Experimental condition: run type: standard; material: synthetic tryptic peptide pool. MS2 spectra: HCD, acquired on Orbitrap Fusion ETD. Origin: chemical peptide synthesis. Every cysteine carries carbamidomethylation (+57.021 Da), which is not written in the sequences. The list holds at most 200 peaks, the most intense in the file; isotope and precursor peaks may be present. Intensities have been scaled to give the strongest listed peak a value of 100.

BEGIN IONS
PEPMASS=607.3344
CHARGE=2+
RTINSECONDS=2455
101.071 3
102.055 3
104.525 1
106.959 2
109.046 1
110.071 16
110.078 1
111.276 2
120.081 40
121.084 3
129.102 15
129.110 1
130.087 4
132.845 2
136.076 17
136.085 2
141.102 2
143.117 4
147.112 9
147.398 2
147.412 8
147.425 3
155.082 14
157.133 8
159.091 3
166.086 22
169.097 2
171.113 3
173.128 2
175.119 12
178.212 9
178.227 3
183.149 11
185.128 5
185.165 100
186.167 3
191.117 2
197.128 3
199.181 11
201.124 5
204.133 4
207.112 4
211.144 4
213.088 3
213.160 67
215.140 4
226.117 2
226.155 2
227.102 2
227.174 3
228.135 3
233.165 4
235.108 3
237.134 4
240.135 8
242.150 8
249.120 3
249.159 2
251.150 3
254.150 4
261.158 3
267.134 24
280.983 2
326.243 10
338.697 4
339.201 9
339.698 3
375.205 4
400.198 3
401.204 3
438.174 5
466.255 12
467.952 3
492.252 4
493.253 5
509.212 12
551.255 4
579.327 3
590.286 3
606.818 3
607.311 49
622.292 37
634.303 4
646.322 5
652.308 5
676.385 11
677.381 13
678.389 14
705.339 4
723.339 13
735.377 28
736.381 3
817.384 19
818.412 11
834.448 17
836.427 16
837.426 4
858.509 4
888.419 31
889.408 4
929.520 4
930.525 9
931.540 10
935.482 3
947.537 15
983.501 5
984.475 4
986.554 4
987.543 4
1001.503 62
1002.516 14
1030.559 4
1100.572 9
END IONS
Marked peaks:
* 102.055 = E immonium
* 110.071 = H immonium
* 120.081 = F immonium
* 121.084 = F immonium isotope
* 157.133 = int. IA-CO
* 166.086 = y1
* 185.128 = int. IA
* 185.165 = a2
* 186.167 = a2 isotope
* 197.128 = int. LT-H2O
* 213.160 = b2
* 215.140 = int. LT
* 242.150 = int. IAG
* 249.120 = y2-H2O
* 267.134 = y2
* 326.243 = b3
* 438.174 = int. GNHE
* 492.252 = y9-H2O++
* 646.322 = y5
* 817.384 = y7
* 834.448 = b8
* 888.419 = y8
* 889.408 = y8 isotope
* 929.520 = b9-H2O
* 947.537 = b9
* 983.501 = y9-H2O
* 984.475 = y9-NH3
* 1001.503 = y9
* 1002.516 = y9 isotope
* 1030.559 = b10-H2O
* 1100.572 = y10
Likeliest peptide: IVIAGNHELTF - 99%
Mods: none
Formula: C56H88N14O16
Explained intensity: 49%
Cleavages seen: 8 of 10
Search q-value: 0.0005
Stretches of unproven order: G5-N6, H7-E8